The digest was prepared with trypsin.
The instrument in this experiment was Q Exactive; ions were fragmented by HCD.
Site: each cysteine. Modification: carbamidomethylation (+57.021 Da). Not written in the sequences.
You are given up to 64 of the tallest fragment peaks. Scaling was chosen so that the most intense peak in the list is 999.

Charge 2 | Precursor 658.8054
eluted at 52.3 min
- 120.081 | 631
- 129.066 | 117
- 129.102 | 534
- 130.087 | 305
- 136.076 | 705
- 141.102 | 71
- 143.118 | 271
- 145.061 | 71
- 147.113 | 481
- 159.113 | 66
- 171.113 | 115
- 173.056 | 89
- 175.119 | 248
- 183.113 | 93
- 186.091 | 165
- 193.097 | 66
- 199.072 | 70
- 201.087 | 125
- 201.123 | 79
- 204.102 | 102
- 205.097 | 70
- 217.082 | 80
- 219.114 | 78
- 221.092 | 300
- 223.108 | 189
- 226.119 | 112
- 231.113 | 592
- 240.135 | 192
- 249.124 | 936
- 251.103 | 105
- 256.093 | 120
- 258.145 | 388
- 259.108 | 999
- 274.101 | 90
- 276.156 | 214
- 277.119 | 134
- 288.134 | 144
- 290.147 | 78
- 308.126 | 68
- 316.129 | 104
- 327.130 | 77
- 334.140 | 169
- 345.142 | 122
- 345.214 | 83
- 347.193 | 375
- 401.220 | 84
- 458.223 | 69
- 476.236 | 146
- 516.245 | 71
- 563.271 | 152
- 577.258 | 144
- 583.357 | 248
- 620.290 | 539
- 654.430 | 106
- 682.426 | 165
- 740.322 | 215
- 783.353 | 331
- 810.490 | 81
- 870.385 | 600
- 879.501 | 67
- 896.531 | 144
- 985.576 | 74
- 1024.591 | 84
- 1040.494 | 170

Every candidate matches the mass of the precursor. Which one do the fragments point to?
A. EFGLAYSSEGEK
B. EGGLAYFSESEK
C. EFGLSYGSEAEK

Option C: EFGLSYGSEAEK. Ion matches (b and y): 6 for A, 2 for B and 11 for C.

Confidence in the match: 99%
Peak annotations: {"y1": 147.113, "y2": 276.156, "y3": 347.193, "y4": 476.236, "y5": 563.271, "y6": 620.290, "y7": 783.353, "y8": 870.385, "y10": 1040.494, "b2": 277.119, "b3": 334.140, "y1-H2O": 129.102, "y1-NH3": 130.087, "y2-H2O": 258.145, "y4-H2O": 458.223, "b2-H2O": 259.108, "b3-H2O": 316.129, "b5-H2O": 516.245, "a2": 249.124, "internal-GL-CO": 143.118, "internal-GS": 145.061, "internal-GL": 171.113, "internal-LS-H2O": 183.113, "internal-YG-CO": 193.097, "internal-SE-H2O": 199.072, "internal-EA": 201.087, "internal-LS": 201.123, "internal-FG": 205.097, "internal-SE": 217.082, "internal-YG": 221.092, "internal-SY-CO": 223.108, "internal-SY": 251.103, "internal-SYG": 308.126, "internal-GSEA": 345.142, "imm. F": 120.081, "imm. Y": 136.076}